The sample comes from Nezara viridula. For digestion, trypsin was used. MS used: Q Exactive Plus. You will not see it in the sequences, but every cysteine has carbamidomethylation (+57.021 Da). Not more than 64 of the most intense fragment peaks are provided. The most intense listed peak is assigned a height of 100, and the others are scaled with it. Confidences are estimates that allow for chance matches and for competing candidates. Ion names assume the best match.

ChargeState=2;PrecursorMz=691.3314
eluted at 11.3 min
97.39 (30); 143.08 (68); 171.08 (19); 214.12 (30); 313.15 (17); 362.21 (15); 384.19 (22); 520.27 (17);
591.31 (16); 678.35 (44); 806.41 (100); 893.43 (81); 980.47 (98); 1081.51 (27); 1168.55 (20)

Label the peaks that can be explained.
y4 = 362.21, y6 +SA = 520.27, y7 +A = 591.31, y8 +S = 678.35, y10 +GA = 806.41, y11 +S = 893.43, y12 +S = 980.47, y13 +T = 1081.51, y14 +S = 1168.55, b2 +AA = 143.08, b3 +A = 214.12, b5-H2O = 384.19

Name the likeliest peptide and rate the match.
AAASTSSGASASASGAK
Chance of being right: 0.99

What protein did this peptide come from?
Large ribosomal subunit protein uL23 N-terminal domain-containing protein (NEZAVI_LOCUS8782, A0A9P0HC75), residues 34 to 50.

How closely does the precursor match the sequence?
m/z calculated: 691.3313. Resulting error: +0.1 ppm.